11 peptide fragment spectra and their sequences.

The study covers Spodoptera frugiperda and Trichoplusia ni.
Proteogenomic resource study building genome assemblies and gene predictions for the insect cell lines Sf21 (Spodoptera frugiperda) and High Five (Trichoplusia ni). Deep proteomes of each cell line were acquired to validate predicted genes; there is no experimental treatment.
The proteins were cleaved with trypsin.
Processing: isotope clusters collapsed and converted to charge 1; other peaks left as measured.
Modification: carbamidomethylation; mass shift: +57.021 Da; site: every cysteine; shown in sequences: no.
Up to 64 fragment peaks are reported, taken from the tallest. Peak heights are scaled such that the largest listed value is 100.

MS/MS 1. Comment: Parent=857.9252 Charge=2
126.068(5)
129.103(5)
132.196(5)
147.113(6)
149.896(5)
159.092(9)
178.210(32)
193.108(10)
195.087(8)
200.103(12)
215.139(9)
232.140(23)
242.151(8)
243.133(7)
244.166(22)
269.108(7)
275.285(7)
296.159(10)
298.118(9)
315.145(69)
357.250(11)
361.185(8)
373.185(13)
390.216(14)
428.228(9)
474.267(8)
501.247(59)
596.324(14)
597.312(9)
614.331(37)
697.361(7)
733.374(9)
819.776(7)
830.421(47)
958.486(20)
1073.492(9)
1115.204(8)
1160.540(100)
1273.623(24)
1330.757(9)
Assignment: ELAQLSDQPCVIEGR (almost certain, 99%)
Matched intensity: 40% | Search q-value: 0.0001
Peak identities: 215.139 = a2, 232.140 = y2, 243.133 = b2, 296.159 = b3-H2O, 361.185 = y3, 474.267 = y4, 733.374 = y6, 830.421 = y7, 958.486 = y8, 1073.492 = y9, 1160.540 = y10, 1273.623 = y11

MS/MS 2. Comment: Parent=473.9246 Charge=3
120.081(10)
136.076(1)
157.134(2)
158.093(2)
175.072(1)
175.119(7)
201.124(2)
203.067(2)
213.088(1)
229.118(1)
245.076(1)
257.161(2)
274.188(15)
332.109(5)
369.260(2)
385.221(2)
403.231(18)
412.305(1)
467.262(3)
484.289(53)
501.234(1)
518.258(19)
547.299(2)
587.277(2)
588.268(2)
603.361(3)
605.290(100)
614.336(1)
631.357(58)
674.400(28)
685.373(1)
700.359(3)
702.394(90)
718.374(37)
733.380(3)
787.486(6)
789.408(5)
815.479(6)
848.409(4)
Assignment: RVLDFAISDEVR (almost certain, 99%)
Matched intensity: 97% | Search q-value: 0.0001
Peak identities: 120.081 = b2-NH3++, 158.093 = y1-NH3, 175.072 = int(SD-CO), 175.119 = y1, 201.124 = int(IS), 203.067 = int(SD), 229.118 = int(LD), 245.076 = int(DE), 257.161 = y2-NH3, 274.188 = y2, 332.109 = int(SDE), 369.260 = b3, 385.221 = y3-H2O, 403.231 = y3, 467.262 = b4-NH3, 484.289 = b4, 501.234 = y4-NH3, 518.258 = y4, 587.277 = y5-H2O, 588.268 = y5-NH3, 603.361 = a5, 605.290 = y5, 614.336 = b5-NH3, 631.357 = b5, 674.400 = a6, 685.373 = b6-NH3, 700.359 = y6-H2O, 702.394 = b6, 718.374 = y6, 787.486 = a7, 789.408 = y7, 815.479 = b7

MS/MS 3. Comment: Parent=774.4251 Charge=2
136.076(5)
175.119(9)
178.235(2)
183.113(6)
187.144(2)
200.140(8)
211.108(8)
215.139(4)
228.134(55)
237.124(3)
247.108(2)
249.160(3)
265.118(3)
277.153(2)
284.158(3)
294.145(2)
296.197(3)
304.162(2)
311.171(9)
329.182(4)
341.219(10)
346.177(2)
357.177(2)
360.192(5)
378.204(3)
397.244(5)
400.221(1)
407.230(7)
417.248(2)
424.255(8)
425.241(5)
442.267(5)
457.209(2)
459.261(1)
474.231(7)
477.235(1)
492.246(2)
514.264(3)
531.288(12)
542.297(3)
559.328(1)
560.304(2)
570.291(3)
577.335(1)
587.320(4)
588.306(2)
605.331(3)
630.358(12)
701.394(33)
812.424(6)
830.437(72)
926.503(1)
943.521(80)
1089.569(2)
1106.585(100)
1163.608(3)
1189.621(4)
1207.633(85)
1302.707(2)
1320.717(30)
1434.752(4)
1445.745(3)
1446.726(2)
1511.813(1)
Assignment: LNLTYIEAVNLER (almost certain, 99%)
Matched intensity: 92% | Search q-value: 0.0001
Peak identities: 136.076 = immonium Y, 175.119 = y1, 187.144 = int(LT-CO), 200.140 = a2, 211.108 = b2-NH3, 215.139 = int(LT), 228.134 = b2, 237.124 = int(TY-CO), 247.108 = int(TY-H2O), 249.160 = int(YI-CO), 265.118 = int(TY), 277.153 = int(YI), 304.162 = y2, 311.171 = int(NLT-H2O), 329.182 = int(NLT), 341.219 = b3, 357.177 = int(NLE), 360.192 = int(LTY-H2O), 378.204 = int(LTY), 400.221 = y3-NH3, 417.248 = y3, 424.255 = b4-H2O, 425.241 = b4-NH3, 442.267 = b4, 477.235 = int(YIEA), 492.246 = int(NLTY), 514.264 = y4-NH3, 531.288 = y4, 577.335 = a5, 587.320 = b5-H2O, 588.306 = b5-NH3, 605.331 = b5, 630.358 = y5, 701.394 = y6, 812.424 = y7-H2O, 830.437 = y7, 926.503 = y8-NH3, 943.521 = y8, 1106.585 = y9, 1189.621 = y10-H2O, 1207.633 = y10, 1302.707 = y11-H2O, 1320.717 = y11, 1434.752 = y12

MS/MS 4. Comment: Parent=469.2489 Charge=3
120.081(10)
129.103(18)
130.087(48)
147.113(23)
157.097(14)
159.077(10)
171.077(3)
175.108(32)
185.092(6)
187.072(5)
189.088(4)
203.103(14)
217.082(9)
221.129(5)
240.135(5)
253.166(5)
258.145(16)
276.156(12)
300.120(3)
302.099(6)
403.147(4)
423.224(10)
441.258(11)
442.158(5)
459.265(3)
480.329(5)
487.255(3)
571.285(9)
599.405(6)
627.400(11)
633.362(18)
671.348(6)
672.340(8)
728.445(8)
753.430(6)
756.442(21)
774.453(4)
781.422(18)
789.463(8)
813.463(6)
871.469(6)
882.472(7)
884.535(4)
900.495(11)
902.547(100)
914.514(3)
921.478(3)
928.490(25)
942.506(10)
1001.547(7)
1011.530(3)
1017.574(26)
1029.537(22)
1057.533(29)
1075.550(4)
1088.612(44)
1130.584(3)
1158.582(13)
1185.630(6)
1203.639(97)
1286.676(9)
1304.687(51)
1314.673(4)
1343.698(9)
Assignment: TTDADLRPLFEK (almost certain, 99%)
Matched intensity: 66% | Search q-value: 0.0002
Peak identities: 120.081 = immonium F, 129.103 = y1-H2O, 130.087 = y1-NH3, 147.113 = y1, 159.077 = int(DA-CO), 175.108 = a2, 185.092 = b2-H2O, 187.072 = int(DA), 189.088 = int(TD-CO), 203.103 = b2, 217.082 = int(TD), 258.145 = y2-H2O, 276.156 = y2, 300.120 = b3-H2O, 302.099 = int(DAD), 403.147 = int(TDAD), 423.224 = y3, 480.329 = int(LRPL), 487.255 = int(PLFE), 633.362 = y5, 789.463 = y6, 884.535 = y7-H2O, 902.547 = y7, 1017.574 = y8, 1088.612 = y9, 1130.584 = b10, 1185.630 = y10-H2O, 1203.639 = y10, 1286.676 = y11-H2O, 1304.687 = y11

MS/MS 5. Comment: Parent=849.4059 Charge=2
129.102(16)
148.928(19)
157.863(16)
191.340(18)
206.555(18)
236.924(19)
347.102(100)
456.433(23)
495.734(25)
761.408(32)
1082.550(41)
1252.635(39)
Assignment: CDAVAVGYTPLTDTSK (highly likely, 90%)
Matched intensity: 62% | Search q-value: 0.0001
Peak identities: 129.102 = y1-H2O, 347.102 = b3, 761.408 = y7, 1082.550 = y10, 1252.635 = y12

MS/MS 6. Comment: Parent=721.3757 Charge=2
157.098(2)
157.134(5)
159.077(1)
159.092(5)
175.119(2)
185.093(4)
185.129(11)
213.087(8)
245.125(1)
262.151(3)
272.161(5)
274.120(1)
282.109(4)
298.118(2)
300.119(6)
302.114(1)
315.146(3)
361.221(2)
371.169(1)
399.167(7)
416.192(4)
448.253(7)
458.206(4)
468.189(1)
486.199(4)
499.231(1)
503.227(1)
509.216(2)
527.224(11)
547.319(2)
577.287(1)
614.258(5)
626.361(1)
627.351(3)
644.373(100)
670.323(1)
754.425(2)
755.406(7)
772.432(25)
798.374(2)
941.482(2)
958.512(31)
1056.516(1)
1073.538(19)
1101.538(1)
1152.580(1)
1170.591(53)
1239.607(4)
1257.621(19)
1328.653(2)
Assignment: LASPDWQPVSVSR (almost certain, 99%)
Matched intensity: 94% | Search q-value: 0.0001
Peak identities: 157.098 = int(SP-CO), 157.134 = a2, 159.077 = int(AS), 159.092 = immonium W, 175.119 = y1, 185.093 = int(SP), 185.129 = b2, 213.087 = int(PD), 245.125 = y2-NH3, 262.151 = y2, 272.161 = b3, 274.120 = int(DW-CO), 282.109 = int(SPD-H2O), 300.119 = int(SPD), 302.114 = int(DW), 315.146 = int(WQ), 361.221 = y3, 399.167 = int(PDW), 448.253 = y4, 486.199 = int(SPDW), 527.224 = int(PDWQ), 547.319 = y5, 577.287 = y10-NH3++, 626.361 = y6-H2O, 627.351 = y6-NH3, 644.373 = y6, 670.323 = b6, 754.425 = y7-H2O, 755.406 = y7-NH3, 772.432 = y7, 798.374 = b7, 941.482 = y8-NH3, 958.512 = y8, 1056.516 = y9-NH3, 1073.538 = y9, 1152.580 = y10-H2O, 1170.591 = y10, 1239.607 = y11-H2O, 1257.621 = y11, 1328.653 = y12

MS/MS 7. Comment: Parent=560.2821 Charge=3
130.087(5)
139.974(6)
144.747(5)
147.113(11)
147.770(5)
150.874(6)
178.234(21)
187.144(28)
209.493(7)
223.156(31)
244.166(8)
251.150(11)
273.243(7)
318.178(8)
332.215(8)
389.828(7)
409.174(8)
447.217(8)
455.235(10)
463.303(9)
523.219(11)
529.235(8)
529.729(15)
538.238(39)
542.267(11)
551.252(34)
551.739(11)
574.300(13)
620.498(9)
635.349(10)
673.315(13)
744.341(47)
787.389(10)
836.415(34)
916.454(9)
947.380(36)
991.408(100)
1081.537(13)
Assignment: HIVIDGSNVAMSHGNK (almost certain, 99%)
Matched intensity: 37% | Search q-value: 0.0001
Peak identities: 130.087 = y1-NH3, 147.113 = y1, 223.156 = a2, 251.150 = b2, 318.178 = y3, 455.235 = y4, 463.303 = b4, 542.267 = y5, 551.252 = y11++, 635.349 = b6, 673.315 = y6, 744.341 = y7, 836.415 = b8

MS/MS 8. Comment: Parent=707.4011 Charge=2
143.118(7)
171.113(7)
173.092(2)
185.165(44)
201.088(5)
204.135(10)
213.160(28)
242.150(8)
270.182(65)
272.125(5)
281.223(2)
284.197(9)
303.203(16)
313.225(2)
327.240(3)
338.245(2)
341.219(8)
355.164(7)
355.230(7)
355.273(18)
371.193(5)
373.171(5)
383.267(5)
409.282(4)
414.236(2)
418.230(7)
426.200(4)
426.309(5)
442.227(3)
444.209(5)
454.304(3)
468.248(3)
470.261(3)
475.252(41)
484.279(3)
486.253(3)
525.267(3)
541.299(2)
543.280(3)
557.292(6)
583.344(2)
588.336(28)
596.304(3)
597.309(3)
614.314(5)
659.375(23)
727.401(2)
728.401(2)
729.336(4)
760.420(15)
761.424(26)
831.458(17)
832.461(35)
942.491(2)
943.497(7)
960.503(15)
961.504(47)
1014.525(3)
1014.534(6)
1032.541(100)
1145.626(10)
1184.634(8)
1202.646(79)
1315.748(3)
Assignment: VLGLAEATAIGDVGK (almost certain, 99%)
Matched intensity: 49% | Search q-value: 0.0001
Peak identities: 143.118 = int(LG-CO), 171.113 = int(LG), 173.092 = int(AT), 185.165 = a2, 201.088 = int(AE), 204.135 = y2, 213.160 = b2, 242.150 = int(GLA), 270.182 = b3, 272.125 = int(AEA), 284.197 = int(LGL), 303.203 = y3, 355.273 = a4, 371.193 = int(GLAE), 373.171 = int(AEAT), 383.267 = b4, 418.230 = y4, 426.309 = a5, 454.304 = b5, 475.252 = y5, 583.344 = b6, 588.336 = y6, 659.375 = y7, 760.420 = y8, 831.458 = y9, 942.491 = y10-H2O, 960.503 = y10

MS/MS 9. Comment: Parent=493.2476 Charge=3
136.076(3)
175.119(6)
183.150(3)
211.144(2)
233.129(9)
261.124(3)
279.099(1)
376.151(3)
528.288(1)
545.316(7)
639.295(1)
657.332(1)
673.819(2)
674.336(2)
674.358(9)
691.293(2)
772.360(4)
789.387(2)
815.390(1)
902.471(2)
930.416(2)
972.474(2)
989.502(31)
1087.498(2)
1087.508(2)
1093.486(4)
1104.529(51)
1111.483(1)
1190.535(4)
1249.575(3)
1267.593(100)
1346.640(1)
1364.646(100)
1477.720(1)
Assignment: LPYDSLDEVRDR (almost certain, 99%)
Matched intensity: 95% | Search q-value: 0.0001
Peak identities: 136.076 = immonium Y, 175.119 = y1, 183.150 = a2, 211.144 = b2, 233.129 = int(PY-CO), 261.124 = int(PY), 279.099 = int(YD), 376.151 = int(PYD), 528.288 = y4-NH3, 545.316 = y4, 657.332 = y5-NH3, 673.819 = y11-H2O++, 674.358 = y5, 691.293 = int(PYDSLD), 772.360 = y6-NH3, 789.387 = y6, 902.471 = y7, 972.474 = y8-NH3, 989.502 = y8, 1087.498 = y9-NH3, 1104.529 = y9, 1249.575 = y10-H2O, 1267.593 = y10, 1346.640 = y11-H2O, 1364.646 = y11, 1477.720 = precursor

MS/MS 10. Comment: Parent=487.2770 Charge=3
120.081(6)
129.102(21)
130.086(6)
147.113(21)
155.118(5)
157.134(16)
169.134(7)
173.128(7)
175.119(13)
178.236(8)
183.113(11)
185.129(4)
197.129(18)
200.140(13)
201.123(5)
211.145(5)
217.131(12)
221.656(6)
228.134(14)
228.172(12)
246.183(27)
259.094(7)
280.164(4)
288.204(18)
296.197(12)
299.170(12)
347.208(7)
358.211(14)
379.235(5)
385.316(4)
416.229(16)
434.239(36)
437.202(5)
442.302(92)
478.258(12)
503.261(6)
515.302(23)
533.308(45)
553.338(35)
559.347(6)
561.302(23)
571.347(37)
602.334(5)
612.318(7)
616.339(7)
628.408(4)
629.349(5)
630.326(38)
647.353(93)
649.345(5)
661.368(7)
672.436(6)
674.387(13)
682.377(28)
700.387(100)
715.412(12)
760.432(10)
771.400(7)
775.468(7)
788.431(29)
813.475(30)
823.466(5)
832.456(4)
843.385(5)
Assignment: KFASVNIEEPVVK (almost certain, 98%)
Matched intensity: 71% | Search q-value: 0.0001
Peak identities: 120.081 = immonium F, 129.102 = y1-H2O, 130.086 = y1-NH3, 147.113 = y1, 169.134 = int(PV-CO), 173.128 = y3++, 197.129 = int(PV), 200.140 = int(NI-CO), 221.656 = y4++, 228.134 = int(NI), 228.172 = y2-H2O, 246.183 = y2, 259.094 = int(EE), 296.197 = int(PVV), 347.208 = b3, 416.229 = b4-H2O, 434.239 = b4, 442.302 = y4, 515.302 = b5-H2O, 533.308 = b5, 553.338 = y5-H2O, 571.347 = y5, 629.349 = b6-H2O, 630.326 = b6-NH3, 647.353 = b6, 682.377 = y6-H2O, 700.387 = y6, 760.432 = b7, 813.475 = y7

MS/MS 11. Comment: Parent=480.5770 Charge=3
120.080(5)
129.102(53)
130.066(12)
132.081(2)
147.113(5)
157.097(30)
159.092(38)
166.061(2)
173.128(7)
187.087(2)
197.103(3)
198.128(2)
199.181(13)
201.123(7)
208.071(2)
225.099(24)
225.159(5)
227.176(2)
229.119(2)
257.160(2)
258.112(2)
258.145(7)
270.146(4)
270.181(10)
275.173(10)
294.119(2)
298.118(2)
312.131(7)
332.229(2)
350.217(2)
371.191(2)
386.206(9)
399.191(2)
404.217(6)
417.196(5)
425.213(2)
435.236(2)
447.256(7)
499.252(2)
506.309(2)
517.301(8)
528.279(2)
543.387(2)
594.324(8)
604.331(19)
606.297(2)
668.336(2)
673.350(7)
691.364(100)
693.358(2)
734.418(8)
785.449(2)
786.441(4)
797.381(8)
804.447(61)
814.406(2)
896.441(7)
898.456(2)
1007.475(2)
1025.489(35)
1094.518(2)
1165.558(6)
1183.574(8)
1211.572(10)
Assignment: SHSLKDEVEWLP (almost certain, 99%)
Matched intensity: 25% | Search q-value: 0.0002
Peak identities: 159.092 = immonium W, 197.103 = a2, 225.099 = b2, 294.119 = b3-H2O, 312.131 = b3, 399.191 = b7++, 425.213 = b4, 499.252 = y8-H2O++, 528.279 = int(VEWL), 606.297 = b10++, 668.336 = b6, 797.381 = b7, 896.441 = b8, 1007.475 = b9-H2O, 1025.489 = b9, 1183.574 = a10, 1211.572 = b10